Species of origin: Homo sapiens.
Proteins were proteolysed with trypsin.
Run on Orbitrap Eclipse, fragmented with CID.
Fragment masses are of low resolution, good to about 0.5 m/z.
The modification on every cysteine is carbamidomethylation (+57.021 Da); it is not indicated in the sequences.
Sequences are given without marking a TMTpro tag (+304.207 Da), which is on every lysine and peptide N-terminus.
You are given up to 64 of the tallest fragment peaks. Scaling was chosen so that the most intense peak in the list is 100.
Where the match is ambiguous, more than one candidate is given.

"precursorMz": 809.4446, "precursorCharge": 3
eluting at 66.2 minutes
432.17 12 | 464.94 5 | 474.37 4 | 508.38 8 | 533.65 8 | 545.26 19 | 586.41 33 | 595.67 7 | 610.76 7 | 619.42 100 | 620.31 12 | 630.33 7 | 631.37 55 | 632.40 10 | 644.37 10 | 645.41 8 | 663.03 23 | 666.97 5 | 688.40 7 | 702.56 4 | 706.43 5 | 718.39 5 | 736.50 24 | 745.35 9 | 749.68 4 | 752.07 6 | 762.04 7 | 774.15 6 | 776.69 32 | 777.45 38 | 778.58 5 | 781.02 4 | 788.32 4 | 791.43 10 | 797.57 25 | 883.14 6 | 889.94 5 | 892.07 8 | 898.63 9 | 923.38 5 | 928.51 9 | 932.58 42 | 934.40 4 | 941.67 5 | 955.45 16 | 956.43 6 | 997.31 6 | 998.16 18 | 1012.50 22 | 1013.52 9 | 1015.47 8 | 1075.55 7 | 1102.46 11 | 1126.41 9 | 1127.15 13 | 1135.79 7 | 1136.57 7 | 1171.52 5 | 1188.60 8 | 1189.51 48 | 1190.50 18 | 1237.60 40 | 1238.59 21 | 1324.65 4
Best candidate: QVVPAESSSPQGPLTVLQER (prob. 99%)
Modifications: only the fixed ones; Elemental formula: C99[13C]7H177N27[15N]2O35; Theoretical neutral mass: 2425.3137 Da; Precursor mass error: -0.7 ppm; Share of listed intensity explained: 64%; Backbone bonds with an ion: 12 of 19; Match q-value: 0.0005; Protein match: Arrestin-C (ARR3, P36575); Protein positions: 81-100; Cleavage: one end was not made by the enzyme; Residues the ladder does not order: Q1-V3, P4-E6, P10-Q11, P13-L14, Q18-E19
Fragment ions: y3+ at 432.17; b7++ at 508.38; y4+ at 545.26; y11++ at 619.42; b3+ at 631.37; b3+ iso1 at 632.40; y5+ at 644.37; y12++ at 663.03; y13++ at 706.43; b12++ at 736.50; y6+ at 745.35; b15++ at 892.07; y17++ at 898.63; b6+ at 928.51; b16-H2O++ at 932.58; b16++ at 941.67; y8+ at 955.45; y8+ iso1 at 956.43; b17++ at 998.16; y9+ at 1012.50; y9+ iso1 at 1013.52; b7+ at 1015.47; b8+ at 1102.46; b19++ at 1126.41; b9-H2O+ at 1171.52; b9+ at 1189.51; b9+ iso1 at 1190.50; y11+ at 1237.60; y11+ iso1 at 1238.59; y12+ at 1324.65